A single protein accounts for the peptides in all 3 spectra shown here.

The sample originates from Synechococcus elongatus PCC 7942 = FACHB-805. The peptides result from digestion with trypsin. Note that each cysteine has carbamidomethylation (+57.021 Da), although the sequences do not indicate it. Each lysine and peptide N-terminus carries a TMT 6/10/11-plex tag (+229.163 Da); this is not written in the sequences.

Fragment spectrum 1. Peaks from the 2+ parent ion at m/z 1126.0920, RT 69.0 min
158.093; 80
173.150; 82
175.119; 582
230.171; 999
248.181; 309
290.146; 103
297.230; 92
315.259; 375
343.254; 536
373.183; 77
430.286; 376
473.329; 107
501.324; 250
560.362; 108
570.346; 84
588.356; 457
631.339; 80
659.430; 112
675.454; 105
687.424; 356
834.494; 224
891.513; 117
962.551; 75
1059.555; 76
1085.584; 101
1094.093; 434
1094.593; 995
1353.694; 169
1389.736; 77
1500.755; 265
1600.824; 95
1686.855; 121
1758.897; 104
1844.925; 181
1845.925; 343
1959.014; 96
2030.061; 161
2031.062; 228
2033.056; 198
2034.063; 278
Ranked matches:
  ISASVFGANNAQALQLM[Oxidation]DR, probability 0.99
Fragment ions:
230.17 whole tag
1094.59 p-CH4SO++ M+1
175.12 y1
343.25 b1
588.36 b4
1094.09 p-CH4SO++
430.29 b2
315.26 a1
687.42 b5
1845.93 y18-CH4SO M+1
1500.76 y14-CH4SO
501.32 b3
834.49 b6
1844.93 y18-CH4SO
1353.69 y13-CH4SO
1686.86 y16-CH4SO
891.51 b7
659.43 a5
560.36 a4
473.33 a3
290.15 y2
570.35 b4-H2O
158.09 y1-NH3
1389.74 b12
373.18 y3-CH4SO
962.55 b8

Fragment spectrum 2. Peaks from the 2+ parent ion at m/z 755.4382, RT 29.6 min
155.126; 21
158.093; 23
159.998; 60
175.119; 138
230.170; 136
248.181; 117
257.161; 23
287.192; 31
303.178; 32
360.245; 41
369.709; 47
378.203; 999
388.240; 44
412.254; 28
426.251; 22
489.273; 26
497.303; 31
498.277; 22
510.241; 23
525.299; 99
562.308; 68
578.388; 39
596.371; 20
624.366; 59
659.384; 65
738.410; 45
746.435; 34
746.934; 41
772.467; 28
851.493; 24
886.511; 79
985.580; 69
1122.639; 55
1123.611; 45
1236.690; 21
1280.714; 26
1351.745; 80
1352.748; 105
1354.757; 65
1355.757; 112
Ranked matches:
  GTHVNISGAGIVR, probability 0.99
Fragment ions:
175.12 y1
230.17 whole tag
525.30 b3
886.51 y9
985.58 y10
562.31 b10++
659.38 y7
624.37 b4
1122.64 y11
1123.61 b10
738.41 b5
388.24 b2
360.25 a2
746.93 p-H2O++ M+1
746.44 p-H2O++
287.19 b1
497.30 a3
772.47 y8
489.27 b8-H2O++
851.49 b6
257.16 y2-NH3
158.09 y1-NH3
426.25 b6++
498.28 b8++
1236.69 b11
596.37 a4

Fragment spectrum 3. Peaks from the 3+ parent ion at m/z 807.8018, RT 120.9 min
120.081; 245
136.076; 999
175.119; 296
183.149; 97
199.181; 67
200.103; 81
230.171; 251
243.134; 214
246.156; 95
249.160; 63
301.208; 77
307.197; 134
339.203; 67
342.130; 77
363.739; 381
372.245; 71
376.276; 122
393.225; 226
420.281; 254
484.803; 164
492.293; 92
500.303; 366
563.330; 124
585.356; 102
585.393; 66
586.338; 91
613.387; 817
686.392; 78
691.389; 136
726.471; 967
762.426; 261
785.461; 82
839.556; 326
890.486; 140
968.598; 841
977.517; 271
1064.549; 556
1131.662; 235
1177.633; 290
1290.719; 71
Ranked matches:
  AAQLLLEYLLSSQAQAVFAR, probability 0.90
Fragment ions:
136.08 Imm-Y
726.47 b5
968.60 b7
613.39 b4
1064.55 y10
500.30 b3
839.56 b6
175.12 y1
1177.63 y11
977.52 y9
762.43 y7
230.17 whole tag
120.08 Imm-F
1131.66 b8
393.23 y3
243.13 internal LE
890.49 y8
691.39 y6
563.33 y5
246.16 y2
492.29 y4
200.10 internal AQ
301.21 b1
372.25 b2
1290.72 y12
585.39 a4

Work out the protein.
Iron deficiency-induced protein A (idiA, Q31L64).

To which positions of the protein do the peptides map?
GTHVNISGAGIVR (269-281), AAQLLLEYLLSSQAQAVFAR (288-307), ISASVFGANNAQALQLMDR (335-353).

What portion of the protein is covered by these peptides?
52 of 357 amino acid residues (15%).